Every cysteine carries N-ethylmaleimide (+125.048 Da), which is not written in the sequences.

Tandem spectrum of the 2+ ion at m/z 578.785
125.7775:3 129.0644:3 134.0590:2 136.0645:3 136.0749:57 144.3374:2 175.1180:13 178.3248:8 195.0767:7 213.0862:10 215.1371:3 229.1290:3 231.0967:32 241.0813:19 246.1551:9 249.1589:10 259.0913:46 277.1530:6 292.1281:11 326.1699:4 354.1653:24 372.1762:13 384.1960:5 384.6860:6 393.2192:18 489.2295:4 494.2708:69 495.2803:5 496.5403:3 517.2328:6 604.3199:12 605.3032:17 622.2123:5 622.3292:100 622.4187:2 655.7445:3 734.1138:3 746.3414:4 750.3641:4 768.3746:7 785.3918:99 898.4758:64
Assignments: 175.1180 y1+ +R, 246.1551 y2+ +A, 393.2192 y3+ +F, 494.2708 y4+ +T, 622.3292 y5+ +Q, 785.3918 y6+ +Y, 898.4758 y7+ +L, 259.0913 b2+ +EE, 372.1762 b3+ +L, 229.1290 y2-NH3+, 604.3199 y5-H2O+, 605.3032 y5-NH3+, 384.1960 y6-H2O++, 384.6860 y6-NH3++, 241.0813 b2-H2O+, 354.1653 b3-H2O+, 517.2328 b4-H2O+, 231.0967 a2+, 249.1589 internal-LY-CO, 277.1530 internal-LY, 292.1281 internal-YQ, 136.0749 immonium Y
Peptide call: EELYQTFAR
Conf.: 99%
Alternative assignments: nothing close
Mods: none; Monoisotopic mass: 1155.5560 Da; Intensity explained: 88%

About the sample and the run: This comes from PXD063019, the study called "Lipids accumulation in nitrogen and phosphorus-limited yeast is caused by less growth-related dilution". Species in the dataset: Yarrowia lipolytica and Rhodotorula toruloides. Sample details: strain: IFO0880; material: cells; method: label-free data-dependent acquisition, Orbitrap Fusion Lumos. The peptides result from digestion with trypsin. Precursors were fragmented using HCD.